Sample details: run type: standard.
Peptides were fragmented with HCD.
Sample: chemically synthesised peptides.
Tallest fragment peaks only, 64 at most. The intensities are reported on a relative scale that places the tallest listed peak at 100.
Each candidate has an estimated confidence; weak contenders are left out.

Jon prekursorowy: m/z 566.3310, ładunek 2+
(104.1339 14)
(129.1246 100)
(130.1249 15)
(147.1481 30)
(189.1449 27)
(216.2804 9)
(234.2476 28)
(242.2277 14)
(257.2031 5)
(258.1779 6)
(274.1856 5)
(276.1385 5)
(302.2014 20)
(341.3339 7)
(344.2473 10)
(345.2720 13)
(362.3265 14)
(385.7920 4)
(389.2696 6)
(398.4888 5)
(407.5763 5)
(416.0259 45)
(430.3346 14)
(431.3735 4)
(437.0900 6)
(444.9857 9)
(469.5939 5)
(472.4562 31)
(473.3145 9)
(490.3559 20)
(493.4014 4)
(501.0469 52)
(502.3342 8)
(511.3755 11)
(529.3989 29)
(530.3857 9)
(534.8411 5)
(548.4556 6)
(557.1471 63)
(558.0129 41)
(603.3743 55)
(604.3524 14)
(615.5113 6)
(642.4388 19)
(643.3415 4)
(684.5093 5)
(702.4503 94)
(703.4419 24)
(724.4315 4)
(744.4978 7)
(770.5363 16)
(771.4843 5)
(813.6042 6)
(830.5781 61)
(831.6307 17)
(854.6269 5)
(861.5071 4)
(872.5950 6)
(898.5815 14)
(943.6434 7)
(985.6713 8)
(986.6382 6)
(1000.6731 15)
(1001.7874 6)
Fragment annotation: none
Leading candidate: MGIKVLQQSK (60%)